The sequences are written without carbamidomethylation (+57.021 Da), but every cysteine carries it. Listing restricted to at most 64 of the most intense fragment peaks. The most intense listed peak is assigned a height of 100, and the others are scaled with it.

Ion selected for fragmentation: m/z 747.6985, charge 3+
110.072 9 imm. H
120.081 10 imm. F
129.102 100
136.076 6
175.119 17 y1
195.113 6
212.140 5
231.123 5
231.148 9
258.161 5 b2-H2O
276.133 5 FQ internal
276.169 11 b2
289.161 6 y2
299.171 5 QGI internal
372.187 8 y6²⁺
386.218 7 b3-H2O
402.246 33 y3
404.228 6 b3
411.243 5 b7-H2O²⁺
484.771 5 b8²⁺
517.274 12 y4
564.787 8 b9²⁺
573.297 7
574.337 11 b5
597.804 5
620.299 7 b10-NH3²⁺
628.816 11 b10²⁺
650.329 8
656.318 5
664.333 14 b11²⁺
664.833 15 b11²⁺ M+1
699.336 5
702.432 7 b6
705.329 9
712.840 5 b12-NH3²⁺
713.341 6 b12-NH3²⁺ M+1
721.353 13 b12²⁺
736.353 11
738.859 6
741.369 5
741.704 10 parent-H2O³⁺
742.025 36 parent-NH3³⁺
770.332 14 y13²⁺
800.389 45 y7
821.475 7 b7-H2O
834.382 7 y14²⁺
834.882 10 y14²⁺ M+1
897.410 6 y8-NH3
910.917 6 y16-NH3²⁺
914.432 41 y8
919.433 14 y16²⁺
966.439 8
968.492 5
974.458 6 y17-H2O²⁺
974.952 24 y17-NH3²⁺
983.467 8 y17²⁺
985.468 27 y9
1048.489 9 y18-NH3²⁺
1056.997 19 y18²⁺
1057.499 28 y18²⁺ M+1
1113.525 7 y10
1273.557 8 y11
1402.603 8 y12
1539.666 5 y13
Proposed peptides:
1. KFQGIKHECQANGPEDLNR, probability 0.99
Mods: only the fixed ones
Chemical formula: C94H149N31O31S
Explained intensity: 74%
Bonds covered: 16 of 18
Source protein: Destrin (DSTN, P60981)
Location: 127-145
Species: Homo sapiens
Measured neutral mass: 2240.074 Da
Residues whose order the peaks leave open: G4-I5, P14-E15

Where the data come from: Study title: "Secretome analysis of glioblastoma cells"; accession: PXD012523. The biological material was derived from Homo sapiens. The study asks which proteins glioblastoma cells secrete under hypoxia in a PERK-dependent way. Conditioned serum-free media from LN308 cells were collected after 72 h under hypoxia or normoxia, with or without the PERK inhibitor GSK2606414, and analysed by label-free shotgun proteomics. Conditions of this sample: strain: LN308 glioblastoma cell line; material: conditioned medium (secretome); medium: serum-free DMEM; extract: ethanol-precipitated proteins, tryptic digest. The protein sample was treated with trypsin for digestion. Setup: Q Exactive, HCD.